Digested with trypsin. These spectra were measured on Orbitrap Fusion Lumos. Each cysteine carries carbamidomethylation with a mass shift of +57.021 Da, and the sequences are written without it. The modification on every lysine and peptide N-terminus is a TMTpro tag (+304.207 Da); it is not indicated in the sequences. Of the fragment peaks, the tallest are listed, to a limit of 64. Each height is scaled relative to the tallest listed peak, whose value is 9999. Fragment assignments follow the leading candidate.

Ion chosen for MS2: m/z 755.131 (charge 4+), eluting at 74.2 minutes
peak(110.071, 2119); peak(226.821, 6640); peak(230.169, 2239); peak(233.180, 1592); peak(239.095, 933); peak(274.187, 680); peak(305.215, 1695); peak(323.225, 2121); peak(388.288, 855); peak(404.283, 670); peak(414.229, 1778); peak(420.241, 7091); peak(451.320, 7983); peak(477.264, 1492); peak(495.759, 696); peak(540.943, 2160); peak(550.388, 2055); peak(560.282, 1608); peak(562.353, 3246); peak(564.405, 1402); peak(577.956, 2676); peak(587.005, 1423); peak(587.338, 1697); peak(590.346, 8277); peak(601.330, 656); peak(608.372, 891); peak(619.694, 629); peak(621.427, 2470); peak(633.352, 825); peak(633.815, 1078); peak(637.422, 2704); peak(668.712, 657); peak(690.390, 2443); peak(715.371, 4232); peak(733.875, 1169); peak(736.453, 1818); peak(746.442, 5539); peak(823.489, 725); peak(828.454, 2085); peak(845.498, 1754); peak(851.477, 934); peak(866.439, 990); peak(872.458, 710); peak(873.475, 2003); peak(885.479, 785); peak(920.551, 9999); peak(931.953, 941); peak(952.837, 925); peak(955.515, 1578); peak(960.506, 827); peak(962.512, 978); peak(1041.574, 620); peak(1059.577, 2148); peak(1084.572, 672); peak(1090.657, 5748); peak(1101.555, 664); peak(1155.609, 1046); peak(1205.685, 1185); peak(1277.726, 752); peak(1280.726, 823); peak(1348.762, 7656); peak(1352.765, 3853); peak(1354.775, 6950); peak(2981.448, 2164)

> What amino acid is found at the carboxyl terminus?
That is arginine (R).

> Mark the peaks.
y2 (274.187), y5 (601.330), y7 (715.371), y8 (828.454), y10 (1084.572), y11 (1155.609), b3 (690.390), b4++ (414.229), b5++ (495.759), b6++ (560.282), b7++ (633.815), b9++ (733.875), b11++ (866.439), b11+++ (577.956), b12++ (931.953), b6-H2O (1101.555), imm H (110.071), intact tag (305.215)

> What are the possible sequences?
WAQHYEFLSHQMAQQLGGPTEVR (secure, 99%)
Looks chimeric with: DGLPWSVK (2+), giving y1 (451.320), b2 (477.264), y2 (550.388), b3 (590.346), y3 (637.422), b5 (873.475), y5 (920.551), b6 (960.506), b7 (1059.577), y7 (1090.657)